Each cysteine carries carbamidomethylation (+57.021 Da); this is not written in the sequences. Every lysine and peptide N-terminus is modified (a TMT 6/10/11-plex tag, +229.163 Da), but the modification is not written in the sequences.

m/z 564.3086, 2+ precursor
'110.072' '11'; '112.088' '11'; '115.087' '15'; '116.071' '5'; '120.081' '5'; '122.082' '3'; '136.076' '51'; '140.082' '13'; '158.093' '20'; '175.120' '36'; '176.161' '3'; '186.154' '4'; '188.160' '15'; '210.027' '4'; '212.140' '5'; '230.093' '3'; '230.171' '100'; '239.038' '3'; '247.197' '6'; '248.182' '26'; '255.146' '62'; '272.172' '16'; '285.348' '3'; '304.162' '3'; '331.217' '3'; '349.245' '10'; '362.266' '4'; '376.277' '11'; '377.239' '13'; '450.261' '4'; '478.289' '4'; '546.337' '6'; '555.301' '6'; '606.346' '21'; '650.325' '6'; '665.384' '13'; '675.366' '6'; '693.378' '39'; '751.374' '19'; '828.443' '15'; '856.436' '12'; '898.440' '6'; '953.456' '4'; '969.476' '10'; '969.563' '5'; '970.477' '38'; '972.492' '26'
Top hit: FTAGSYPR (prob. 98%)
Calculated monoisotopic mass: 1126.5974 Da
Matched intensity: 66%
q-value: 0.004
Protein's organism: Mus musculus
Fragment annotation: imm. R-NH3 = 112.09 | imm. F = 120.08 | imm. Y = 136.08 | y1-NH3 = 158.09 | y1 = 175.12 | whole tag = 230.17 | y2-NH3 = 255.15 | y2 = 272.17 | a1 = 349.25 | b1 = 377.24 | b2 = 478.29 | parent-H2O++ = 555.30 | b4 = 606.35 | y6 = 650.33 | a5 = 665.38 | b5-H2O = 675.37 | b5 = 693.38 | y7 = 751.37 | a6 = 828.44 | b6 = 856.44

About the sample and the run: The sample derives from Mus musculus. Conditions of this sample: material: pancreatic islets; extract: acyl-RAC palmitoylated protein enrichment. Digestion was done with trypsin. Instrument = Q Exactive HF.